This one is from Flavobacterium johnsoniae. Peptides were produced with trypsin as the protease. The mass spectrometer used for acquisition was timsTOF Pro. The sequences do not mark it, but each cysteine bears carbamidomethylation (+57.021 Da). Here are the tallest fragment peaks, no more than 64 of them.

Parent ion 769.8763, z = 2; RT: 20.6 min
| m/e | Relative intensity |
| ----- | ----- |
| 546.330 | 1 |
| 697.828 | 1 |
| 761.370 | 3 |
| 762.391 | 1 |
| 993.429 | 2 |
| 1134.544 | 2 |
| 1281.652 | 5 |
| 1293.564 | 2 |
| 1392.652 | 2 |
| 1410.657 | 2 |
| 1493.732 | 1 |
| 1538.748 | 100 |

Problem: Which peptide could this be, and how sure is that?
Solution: WAFDKETDKGDVK
Chance of being right: 99%

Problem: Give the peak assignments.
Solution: 546.330 -> y5+; 761.370 -> precursor-NH3++; 762.391 -> y7+; 993.429 -> b8+; 1134.544 -> y10+; 1281.652 -> y11+; 1293.564 -> b11+; 1392.652 -> b12+; 1538.748 -> precursor+

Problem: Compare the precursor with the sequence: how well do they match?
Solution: Calc. m/z 769.8779, error -2.1 ppm.

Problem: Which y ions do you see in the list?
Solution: y5, y7, y10 and y11.

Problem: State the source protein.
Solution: Periplasmic chaperone PpiD (SAMN05444388_101527, A0A1M6QR55), residues 523 to 535.